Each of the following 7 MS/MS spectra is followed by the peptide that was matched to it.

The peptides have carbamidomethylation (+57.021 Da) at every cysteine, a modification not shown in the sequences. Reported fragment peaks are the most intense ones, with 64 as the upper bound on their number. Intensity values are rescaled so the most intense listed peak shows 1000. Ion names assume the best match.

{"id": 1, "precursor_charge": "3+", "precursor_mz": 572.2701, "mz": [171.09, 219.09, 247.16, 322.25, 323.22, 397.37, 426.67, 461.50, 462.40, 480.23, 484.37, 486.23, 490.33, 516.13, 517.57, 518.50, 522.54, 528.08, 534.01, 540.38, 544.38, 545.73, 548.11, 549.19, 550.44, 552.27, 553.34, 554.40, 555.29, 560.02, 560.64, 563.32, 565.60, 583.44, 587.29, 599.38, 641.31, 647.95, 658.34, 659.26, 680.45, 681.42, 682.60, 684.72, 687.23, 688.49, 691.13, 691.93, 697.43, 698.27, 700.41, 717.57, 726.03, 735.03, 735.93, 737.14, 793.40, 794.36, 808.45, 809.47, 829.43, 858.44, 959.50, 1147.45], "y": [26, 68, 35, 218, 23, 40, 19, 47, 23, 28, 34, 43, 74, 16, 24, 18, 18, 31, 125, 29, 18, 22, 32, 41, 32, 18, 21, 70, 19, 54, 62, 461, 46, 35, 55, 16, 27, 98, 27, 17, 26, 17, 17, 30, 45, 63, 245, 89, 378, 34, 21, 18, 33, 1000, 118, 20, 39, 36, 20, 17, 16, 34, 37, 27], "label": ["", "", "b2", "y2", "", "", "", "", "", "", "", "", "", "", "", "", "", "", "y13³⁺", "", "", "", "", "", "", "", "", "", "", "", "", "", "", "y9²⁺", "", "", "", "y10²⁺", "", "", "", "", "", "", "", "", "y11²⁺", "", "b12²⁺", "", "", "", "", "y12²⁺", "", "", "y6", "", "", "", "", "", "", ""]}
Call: DMSSEMLKPMKDFR
Confidence: very strong, 99%

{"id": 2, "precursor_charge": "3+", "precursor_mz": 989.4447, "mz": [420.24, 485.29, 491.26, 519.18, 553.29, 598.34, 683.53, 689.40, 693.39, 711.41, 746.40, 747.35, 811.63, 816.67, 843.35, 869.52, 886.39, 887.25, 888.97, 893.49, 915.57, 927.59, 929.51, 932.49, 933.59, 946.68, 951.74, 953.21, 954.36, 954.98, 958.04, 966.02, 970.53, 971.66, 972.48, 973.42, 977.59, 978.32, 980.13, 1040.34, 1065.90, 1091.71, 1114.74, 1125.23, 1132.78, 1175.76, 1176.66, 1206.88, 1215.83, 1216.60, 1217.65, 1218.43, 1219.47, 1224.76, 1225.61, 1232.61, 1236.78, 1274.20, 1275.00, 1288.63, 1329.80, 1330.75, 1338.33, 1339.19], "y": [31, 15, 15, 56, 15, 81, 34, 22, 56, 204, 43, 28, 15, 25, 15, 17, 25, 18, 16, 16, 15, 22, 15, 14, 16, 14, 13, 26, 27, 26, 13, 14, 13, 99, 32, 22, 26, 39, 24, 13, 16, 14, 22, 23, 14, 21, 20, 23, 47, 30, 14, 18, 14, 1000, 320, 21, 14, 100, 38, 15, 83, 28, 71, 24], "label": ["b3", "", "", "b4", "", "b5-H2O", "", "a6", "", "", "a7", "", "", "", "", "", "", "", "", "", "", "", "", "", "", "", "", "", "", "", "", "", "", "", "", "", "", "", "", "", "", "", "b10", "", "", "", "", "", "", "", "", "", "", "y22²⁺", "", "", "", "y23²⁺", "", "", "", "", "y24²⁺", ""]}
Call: YQQVPTGNLLDDSEGEEVVYHSDSER
Confidence: strong, 90%

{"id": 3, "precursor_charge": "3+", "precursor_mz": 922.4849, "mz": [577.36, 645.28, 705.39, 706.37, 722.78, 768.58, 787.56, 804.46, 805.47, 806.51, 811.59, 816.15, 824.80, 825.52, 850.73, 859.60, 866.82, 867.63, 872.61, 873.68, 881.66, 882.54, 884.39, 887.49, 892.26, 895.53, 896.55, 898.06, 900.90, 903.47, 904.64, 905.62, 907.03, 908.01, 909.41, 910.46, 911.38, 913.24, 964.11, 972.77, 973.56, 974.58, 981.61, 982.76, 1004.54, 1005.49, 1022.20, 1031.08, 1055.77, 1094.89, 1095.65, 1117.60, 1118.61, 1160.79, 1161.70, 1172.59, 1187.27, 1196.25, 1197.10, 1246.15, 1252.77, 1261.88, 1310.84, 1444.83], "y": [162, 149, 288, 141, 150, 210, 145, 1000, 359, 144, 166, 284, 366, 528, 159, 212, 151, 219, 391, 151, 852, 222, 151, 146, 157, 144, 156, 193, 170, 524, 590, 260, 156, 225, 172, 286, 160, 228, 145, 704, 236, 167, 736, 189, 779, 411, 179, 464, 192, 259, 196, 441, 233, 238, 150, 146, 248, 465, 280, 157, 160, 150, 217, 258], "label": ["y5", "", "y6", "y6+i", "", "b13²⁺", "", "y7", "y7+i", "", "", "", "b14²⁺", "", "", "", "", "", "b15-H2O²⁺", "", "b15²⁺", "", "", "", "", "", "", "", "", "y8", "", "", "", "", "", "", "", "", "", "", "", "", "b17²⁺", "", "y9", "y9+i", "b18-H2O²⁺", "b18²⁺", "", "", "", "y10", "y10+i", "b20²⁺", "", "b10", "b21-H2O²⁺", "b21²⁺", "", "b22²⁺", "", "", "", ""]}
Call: VYTAEETKHIFSELLTVVQMAVEK
Confidence: strong, 90%

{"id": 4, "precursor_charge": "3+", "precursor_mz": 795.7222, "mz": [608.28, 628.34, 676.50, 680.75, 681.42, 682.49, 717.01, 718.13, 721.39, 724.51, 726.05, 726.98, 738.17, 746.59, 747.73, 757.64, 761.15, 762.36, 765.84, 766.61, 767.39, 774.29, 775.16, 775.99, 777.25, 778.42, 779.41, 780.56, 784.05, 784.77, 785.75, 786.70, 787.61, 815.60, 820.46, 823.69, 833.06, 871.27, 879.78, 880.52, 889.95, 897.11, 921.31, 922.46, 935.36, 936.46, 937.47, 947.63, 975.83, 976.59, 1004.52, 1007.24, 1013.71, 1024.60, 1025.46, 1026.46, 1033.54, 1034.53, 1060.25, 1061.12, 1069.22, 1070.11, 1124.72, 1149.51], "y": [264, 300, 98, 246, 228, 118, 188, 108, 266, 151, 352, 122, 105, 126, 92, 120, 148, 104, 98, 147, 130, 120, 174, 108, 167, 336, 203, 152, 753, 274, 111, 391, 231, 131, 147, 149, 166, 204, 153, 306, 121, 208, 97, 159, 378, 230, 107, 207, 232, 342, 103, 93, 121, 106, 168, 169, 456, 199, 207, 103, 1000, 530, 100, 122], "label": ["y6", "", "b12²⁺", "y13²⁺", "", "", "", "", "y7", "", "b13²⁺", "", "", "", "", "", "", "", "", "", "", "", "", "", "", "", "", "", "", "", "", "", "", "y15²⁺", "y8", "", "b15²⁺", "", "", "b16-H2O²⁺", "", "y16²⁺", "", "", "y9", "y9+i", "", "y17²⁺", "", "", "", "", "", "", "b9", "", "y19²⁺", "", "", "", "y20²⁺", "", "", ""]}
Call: FTADGTYRIPDNVDVISESSAK
Confidence: very strong, 99%

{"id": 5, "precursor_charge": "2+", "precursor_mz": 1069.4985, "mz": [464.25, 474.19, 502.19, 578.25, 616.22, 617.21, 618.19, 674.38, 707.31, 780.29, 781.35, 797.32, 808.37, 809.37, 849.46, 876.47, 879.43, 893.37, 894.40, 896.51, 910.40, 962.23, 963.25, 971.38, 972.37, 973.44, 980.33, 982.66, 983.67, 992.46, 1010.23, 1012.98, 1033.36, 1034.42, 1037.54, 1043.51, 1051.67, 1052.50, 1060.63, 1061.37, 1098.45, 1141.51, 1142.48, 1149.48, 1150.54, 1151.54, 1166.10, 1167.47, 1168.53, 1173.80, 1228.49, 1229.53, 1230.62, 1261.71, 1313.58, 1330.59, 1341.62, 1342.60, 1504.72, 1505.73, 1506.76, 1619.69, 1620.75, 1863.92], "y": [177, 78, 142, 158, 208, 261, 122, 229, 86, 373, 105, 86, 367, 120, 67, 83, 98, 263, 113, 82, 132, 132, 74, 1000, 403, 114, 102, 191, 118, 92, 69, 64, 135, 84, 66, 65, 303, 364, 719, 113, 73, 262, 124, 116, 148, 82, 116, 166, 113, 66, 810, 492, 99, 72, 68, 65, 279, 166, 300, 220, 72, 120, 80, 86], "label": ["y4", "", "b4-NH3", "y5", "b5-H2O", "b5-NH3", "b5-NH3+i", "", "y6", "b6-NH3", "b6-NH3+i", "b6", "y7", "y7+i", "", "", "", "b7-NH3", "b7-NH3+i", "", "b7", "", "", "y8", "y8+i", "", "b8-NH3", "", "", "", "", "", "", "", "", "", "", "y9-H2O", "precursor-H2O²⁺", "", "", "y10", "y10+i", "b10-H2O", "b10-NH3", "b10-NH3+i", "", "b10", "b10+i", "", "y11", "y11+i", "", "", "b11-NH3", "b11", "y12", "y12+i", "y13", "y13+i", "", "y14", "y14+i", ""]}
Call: QFGWDYISAVYTENPYGK
Confidence: very strong, 99%

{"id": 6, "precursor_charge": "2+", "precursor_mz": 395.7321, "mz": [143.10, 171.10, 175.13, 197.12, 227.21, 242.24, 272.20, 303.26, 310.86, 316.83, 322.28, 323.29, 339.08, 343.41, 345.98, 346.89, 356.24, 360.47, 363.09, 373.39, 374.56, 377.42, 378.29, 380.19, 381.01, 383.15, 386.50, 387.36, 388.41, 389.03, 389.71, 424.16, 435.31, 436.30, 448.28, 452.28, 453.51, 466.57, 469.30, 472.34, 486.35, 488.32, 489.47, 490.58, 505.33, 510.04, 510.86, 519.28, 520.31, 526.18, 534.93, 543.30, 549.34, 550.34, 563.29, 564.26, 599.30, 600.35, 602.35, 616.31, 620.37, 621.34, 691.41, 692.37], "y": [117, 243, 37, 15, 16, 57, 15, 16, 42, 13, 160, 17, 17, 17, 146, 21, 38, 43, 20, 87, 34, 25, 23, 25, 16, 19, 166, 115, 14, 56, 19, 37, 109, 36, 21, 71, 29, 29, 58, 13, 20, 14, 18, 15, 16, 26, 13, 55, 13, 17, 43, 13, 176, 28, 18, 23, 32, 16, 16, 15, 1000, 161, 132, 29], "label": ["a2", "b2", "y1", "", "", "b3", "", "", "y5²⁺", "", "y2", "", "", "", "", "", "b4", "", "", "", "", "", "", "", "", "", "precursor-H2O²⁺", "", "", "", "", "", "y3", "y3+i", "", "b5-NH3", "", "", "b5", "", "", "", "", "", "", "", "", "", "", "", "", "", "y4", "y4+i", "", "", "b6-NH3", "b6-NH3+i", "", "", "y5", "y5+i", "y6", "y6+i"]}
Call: VAANIFR
Confidence: very strong, 99%

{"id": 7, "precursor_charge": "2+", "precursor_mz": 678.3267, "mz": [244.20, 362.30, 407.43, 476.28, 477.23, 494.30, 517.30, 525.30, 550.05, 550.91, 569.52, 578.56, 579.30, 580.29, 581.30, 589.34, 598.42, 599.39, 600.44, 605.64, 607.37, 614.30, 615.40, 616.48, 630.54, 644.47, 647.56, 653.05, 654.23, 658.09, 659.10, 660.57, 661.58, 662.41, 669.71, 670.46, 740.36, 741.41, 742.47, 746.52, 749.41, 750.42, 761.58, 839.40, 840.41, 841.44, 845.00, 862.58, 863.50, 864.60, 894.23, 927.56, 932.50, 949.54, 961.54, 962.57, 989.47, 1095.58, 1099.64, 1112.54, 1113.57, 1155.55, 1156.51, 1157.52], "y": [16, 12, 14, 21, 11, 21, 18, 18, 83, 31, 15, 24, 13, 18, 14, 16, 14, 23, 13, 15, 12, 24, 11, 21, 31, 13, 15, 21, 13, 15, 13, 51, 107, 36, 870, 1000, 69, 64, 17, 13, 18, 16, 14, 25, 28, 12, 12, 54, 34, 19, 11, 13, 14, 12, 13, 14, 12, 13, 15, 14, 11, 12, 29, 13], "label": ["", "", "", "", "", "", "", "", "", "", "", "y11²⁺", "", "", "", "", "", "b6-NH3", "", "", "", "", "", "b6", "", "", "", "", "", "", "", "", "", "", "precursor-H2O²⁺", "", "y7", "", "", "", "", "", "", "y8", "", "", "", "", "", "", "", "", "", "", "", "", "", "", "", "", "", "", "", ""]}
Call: SIDNSVSQYTGGK
Confidence: very strong, 99%

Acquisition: Biological source: Magallana gigas. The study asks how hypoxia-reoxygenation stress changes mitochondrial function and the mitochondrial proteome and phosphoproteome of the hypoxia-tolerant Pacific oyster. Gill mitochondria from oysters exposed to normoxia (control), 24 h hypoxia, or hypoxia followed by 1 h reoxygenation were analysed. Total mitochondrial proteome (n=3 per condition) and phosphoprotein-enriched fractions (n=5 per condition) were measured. The sample was digested using trypsin. Low-resolution MS/MS; allow 0.5 m/z on fragment masses.